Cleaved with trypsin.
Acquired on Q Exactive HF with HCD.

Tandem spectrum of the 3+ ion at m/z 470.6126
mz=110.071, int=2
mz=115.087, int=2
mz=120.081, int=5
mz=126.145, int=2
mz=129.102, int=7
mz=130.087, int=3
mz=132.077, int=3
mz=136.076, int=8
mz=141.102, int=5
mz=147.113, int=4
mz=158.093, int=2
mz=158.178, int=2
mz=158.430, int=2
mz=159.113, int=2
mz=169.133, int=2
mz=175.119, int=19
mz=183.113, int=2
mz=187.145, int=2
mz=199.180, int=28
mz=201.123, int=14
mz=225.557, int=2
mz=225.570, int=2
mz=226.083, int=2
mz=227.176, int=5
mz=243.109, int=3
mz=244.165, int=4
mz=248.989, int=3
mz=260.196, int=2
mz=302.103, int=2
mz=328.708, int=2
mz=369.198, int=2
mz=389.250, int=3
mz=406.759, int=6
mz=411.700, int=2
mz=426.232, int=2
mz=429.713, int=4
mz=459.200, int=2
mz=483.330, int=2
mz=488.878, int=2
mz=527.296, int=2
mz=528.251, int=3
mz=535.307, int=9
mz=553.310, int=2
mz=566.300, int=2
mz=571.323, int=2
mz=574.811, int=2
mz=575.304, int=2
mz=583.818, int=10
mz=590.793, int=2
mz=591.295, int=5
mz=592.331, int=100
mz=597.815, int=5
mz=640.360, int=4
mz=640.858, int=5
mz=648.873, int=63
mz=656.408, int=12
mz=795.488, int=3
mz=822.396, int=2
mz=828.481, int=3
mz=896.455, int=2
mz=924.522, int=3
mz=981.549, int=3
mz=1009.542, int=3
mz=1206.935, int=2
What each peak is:
  175.119 y1
  389.250 y3
  656.408 y6
  328.708 y6++
  406.759 y7++
  535.307 y9++
  592.331 y10++
  648.873 y11++
  227.176 b2
  158.093 y1-NH3
  795.488 y7-NH3
  924.522 y8-NH3
  583.818 y10-NH3++
  640.360 y11-NH3++
  369.198 b6-NH3++
  199.180 a2
  243.109 NQ internal
  528.251 NQER internal
  640.858 y11-NH3++ 13C
Assignment: ILNQERPVATLR
Confidence: 0.99
Mods: none
Precursor error: +0.7 ppm
Share of listed intensity explained: 68%
Bond coverage: 7 of 11
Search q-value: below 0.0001